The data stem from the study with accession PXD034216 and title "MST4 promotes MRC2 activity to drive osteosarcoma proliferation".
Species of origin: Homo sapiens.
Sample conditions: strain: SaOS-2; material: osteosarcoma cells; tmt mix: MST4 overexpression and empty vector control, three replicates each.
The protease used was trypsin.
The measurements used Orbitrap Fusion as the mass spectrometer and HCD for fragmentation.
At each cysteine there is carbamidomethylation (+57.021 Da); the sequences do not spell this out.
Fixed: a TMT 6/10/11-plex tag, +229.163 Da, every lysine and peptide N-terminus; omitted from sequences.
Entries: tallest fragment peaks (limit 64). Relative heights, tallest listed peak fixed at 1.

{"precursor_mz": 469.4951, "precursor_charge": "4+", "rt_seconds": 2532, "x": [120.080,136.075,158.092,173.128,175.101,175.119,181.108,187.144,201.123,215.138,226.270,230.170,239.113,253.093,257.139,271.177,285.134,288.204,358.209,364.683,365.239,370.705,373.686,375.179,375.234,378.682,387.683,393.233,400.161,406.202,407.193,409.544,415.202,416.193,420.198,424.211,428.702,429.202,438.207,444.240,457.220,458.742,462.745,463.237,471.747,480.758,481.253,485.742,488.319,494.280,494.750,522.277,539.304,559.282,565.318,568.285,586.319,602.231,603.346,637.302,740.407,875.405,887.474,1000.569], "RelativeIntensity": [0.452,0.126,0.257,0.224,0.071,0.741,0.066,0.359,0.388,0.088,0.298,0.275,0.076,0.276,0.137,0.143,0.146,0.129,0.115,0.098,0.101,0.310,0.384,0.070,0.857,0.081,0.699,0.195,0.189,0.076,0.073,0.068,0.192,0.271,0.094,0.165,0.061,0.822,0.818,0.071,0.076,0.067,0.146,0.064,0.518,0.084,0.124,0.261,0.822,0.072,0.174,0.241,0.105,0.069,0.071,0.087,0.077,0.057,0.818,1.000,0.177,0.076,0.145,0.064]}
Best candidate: YEDHTIFHDISLR
Confidence in the match: 99%
Modified residues: only the fixed ones; Formula: C82[13C]4H128N21[15N]O25; Theoretical neutral mass: 1873.9526 Da; Bond coverage: 12 of 12; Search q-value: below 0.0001; Organism: Homo sapiens; Neutral mass: 1873.951 Da
Fragment assignments: 637.302 (b3), 375.234 (y3), 429.202 (b5-H2O^2), 488.319 (y4), 438.207 (b5^2), 603.346 (y5), 175.119 (y1), 387.683 (b4^2), 120.080 (immonium F), 201.123 (internal IS), 187.144 (internal TI-CO), 370.705 (y6^2), 253.093 (internal DH), 230.170 (cleaved tag), 485.742 (b6-H2O^2), 158.092 (y1-NH3), 522.277 (b2), 173.128 (internal IS-CO), 393.233 (b1), 400.161 (internal FHD), 740.407 (y6), 494.750 (b6^2), 285.134 (internal FH), 887.474 (y7), 271.177 (y2-NH3), 257.139 (internal FH-CO), 288.204 (y2), 136.075 (immonium Y), 358.209 (y3-NH3), 365.239 (a1), 215.138 (internal TI), 568.285 (b7^2), 378.682 (b4-H2O^2), 586.319 (y5-NH3), 239.113 (internal HT), 875.405 (b5), 494.280 (a2), 444.240 (y7^2), 559.282 (b7-H2O^2)